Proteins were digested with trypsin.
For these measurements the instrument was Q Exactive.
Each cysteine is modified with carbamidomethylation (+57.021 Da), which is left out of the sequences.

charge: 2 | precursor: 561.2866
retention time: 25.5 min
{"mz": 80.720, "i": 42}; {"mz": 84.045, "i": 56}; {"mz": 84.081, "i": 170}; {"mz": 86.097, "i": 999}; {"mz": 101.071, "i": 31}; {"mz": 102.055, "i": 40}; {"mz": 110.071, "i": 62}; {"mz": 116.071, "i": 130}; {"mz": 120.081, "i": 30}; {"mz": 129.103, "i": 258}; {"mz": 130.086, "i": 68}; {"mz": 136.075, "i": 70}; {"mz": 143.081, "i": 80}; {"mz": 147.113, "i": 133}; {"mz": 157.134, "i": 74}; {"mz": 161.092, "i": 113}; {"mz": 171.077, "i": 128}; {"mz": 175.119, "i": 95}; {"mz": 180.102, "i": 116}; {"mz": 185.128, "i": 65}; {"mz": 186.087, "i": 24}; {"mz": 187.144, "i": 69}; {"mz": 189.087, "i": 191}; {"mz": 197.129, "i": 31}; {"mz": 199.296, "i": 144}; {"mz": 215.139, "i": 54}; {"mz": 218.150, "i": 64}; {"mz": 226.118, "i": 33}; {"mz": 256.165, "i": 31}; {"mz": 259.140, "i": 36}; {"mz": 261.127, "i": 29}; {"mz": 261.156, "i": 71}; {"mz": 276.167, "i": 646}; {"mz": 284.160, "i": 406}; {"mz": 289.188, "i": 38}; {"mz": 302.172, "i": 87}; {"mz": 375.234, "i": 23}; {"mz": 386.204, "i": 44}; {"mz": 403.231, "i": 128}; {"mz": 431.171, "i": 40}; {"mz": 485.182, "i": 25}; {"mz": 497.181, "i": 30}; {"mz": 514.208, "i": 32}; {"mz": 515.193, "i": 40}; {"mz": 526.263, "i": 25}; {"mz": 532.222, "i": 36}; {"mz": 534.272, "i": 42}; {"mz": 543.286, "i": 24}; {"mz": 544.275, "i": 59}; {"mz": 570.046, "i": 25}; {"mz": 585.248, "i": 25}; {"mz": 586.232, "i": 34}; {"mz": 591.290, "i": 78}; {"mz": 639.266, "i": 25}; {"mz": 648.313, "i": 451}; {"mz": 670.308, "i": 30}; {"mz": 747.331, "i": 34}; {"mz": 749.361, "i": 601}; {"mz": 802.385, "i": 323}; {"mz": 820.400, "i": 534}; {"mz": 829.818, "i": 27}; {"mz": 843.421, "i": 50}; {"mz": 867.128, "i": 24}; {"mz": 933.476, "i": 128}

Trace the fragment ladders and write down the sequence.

The precursor m/z of 561.2866 at charge 2+ translates to a neutral mass of 1120.559 Da.

y ladder, read from the C-terminal end, beginning with water plus a proton (19.018):
y1 147.113: +128.095 = K
y2 218.150: +71.037 = A
y3 289.188: +71.038 = A
y4 403.231: +114.043 = N
y5 534.272: +131.041 = M
y6 591.290: +57.018 = G
y7 648.313: +57.023 = G
y8 749.361: +101.048 = T
y9 820.400: +71.039 = A
y10 933.476: +113.076 = L/I
Going from the last y ion to the whole peptide (MH+): 188.09 = a gap that could be S + T

b ladder as read from the N-terminus, with a proton (1.007) as the base:
b2 189.087: +188.080 = a gap that could be G + M, or S + T
b3 302.172: +113.085 = L/I

That gives <188.080>LATGGMNAAK; these steps do not settle the rest. Read L as L or I.

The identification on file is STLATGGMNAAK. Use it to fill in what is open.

188.080: ST, 188.080 by calculation
The whole peptide comes to 1120.555 Da, against 1120.559 measured.

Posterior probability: 0.99
Interpreted peaks: 84.08 imm K-NH3; 86.10 imm L/I; 129.10 y1-H2O; 130.09 y1-NH3; 143.08 int(AA); 147.11 y1; 157.13 int(LA-CO); 161.09 a2; 171.08 b2-H2O; 185.13 int(LA); 186.09 int(NA); 187.14 int(TL-CO); 189.09 b2; 197.13 int(TL-H2O); 215.14 int(TL); 218.15 y2; 284.16 b3-H2O; 289.19 y3; 302.17 b3; 386.20 y4-NH3; 403.23 y4; 534.27 y5; 591.29 y6; 648.31 y7; 749.36 y8; 802.39 y9-H2O; 820.40 y9; 933.48 y10